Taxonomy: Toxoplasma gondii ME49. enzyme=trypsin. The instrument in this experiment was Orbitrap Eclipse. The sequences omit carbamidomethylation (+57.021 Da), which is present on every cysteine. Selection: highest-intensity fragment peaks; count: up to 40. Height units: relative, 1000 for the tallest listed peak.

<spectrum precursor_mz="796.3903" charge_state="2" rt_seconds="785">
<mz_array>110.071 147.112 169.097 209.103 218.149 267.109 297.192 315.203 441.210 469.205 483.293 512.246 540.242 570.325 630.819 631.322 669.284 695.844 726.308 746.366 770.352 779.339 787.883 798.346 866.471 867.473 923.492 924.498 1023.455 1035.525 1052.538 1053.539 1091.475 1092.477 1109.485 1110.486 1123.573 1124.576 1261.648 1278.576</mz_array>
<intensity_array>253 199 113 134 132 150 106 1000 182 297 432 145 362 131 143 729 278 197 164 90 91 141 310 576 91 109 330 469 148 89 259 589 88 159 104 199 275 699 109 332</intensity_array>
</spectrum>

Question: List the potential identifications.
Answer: TTEHAEGAPGASPAPAK
Posterior probability: 99%
Competing matches: none close

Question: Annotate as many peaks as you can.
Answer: 147.11 = y(1), 218.15 = y(2), 315.20 = y(3), 483.29 = y(5), 570.33 = y(6), 866.47 = y(10), 923.49 = y(11), 1052.54 = y(12), 1123.57 = y(13), 630.82 = y(14)++, 469.21 = b(4), 540.24 = b(5), 669.28 = b(6), 726.31 = b(7), 1109.49 = b(12), 297.19 = y(3)-H2O, 779.34 = b(8)-H2O, 1091.48 = b(12)-H2O, 441.21 = a(4), 512.25 = a(5), 787.88 = prec-NH3++, 169.10 = internal AP, 209.10 = internal HA, 267.11 = internal EH, 110.07 = imm(H)